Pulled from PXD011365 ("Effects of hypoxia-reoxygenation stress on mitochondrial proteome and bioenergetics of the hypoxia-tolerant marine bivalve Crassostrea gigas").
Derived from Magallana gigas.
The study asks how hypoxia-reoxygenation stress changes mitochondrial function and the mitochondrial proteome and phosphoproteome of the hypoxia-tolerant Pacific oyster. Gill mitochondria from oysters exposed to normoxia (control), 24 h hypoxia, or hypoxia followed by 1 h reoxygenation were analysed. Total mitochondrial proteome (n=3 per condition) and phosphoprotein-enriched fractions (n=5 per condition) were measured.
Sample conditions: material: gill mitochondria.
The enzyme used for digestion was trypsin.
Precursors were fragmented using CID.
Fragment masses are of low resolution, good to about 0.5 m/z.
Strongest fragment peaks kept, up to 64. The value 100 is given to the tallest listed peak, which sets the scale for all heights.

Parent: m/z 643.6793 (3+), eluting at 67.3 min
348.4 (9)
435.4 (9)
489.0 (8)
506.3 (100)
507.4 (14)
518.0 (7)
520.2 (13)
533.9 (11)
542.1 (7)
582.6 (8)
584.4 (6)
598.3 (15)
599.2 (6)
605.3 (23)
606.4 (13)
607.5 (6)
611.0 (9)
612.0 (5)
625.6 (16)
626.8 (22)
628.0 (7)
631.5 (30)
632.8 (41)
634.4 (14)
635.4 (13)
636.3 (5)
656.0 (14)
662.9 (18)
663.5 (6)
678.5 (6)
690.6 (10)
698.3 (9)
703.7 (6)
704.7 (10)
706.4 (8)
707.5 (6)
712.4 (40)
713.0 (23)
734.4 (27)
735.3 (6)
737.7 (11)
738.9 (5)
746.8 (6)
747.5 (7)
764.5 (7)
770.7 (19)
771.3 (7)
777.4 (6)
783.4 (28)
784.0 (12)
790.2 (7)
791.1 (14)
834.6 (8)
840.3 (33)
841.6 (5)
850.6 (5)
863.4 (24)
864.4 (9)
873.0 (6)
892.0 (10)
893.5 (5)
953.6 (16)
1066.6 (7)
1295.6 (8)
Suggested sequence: LKAIEDLGLLEEVPM(ox)DK
Reliability: 99%
Monoisotopic mass: 1928.0176 Da; Share of listed intensity explained: 46%; Backbone bonds with an ion: 9 of 16; From protein: Alpha-aminoadipic semialdehyde synthase, mitochondrial (CGI_10022642, K1Q1Q9); Species: Magallana gigas; Order not shown by the fragments: L1-L7, P14-M15
Peaks accounted for: 506.3 [y4], 712.4 [b13^2], 840.3 [b8], 783.4 [b7], 734.4 [y6], 863.4 [y7], 605.3 [y5], 662.9 [b12^2], 953.6 [b9], 598.3 [b11^2], 507.4 [y4 M+1], 533.9 [b10^2], 892.0 [b16^2], 864.4 [y7 M+1], 834.6 [b15^2], 489.0 [y8^2], 1066.6 [b10], 735.3 [y6 M+1]